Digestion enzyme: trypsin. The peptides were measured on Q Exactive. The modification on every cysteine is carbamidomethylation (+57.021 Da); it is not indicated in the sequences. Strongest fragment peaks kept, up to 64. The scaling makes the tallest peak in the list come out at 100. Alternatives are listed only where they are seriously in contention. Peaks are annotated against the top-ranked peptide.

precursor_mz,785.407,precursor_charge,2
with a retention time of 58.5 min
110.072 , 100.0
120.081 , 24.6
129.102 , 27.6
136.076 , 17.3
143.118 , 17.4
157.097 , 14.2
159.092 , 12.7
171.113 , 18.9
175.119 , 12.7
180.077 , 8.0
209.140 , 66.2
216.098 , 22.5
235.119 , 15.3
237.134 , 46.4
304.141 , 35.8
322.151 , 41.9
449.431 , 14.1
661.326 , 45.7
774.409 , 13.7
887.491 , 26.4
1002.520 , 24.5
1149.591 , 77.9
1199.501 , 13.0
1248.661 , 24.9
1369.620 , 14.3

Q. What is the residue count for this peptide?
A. Number of residues: 14.

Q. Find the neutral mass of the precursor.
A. Computed: 1568.799 Da. Method: (m/z − 1.00728) × 2.

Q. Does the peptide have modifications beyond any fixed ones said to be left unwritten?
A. None.

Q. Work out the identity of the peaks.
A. 175.119: y1, 661.326: y6, 774.409: y7, 887.491: y8, 1002.520: y9, 1149.591: y10, 1248.661: y11, 322.151: b3, 304.141: b3-H2O, 157.097: a2, 209.140: int. HV-CO, 216.098: int. SQ, 235.119: int. PH, 237.134: int. HV, 110.072: imm(H), 120.081: imm(F)

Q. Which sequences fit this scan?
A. SPHVFDLLPSSSQR (very high)

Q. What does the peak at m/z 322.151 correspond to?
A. Identity of m/z 322.151: b3 - the first 3 residues (SPH), charge 1+.

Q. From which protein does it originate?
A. Thrombospondin-4 (THBS4, F7E0P3), residues 27 to 40.

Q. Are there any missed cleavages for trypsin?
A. There are none.

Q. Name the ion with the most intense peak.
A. The peak at m/z 110.072 belongs to imm(H), i.e. the immonium ion of histidine.